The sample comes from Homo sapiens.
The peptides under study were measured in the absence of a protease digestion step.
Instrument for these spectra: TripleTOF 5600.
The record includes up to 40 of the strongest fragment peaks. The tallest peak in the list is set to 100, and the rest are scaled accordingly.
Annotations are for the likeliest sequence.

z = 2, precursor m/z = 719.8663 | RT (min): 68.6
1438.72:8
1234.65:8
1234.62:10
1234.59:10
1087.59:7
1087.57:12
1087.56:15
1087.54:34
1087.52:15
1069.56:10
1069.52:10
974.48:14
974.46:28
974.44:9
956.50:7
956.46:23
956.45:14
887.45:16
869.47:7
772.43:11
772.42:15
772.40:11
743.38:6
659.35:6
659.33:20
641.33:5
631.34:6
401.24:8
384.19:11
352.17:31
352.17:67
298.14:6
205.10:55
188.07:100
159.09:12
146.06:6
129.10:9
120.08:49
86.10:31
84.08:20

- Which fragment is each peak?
  y1 = 205.10; y2 = 352.17; b6 = 659.33; b7 = 772.42; b8 = 887.45; b9 = 974.48; b10 = 1087.56; b11 = 1234.62; b6-H2O = 641.33; b9-H2O = 956.46; b10-H2O = 1069.56; a6 = 631.34; prec = 1438.72; SSLL internal = 401.24; Imm-W = 159.09

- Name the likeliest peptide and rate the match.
  KENSSLLDSIFW (0.99)

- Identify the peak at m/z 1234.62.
  m/z 1234.62 corresponds to b11, i.e. the first 11 residues (KENSSLLDSIF), charge 1+.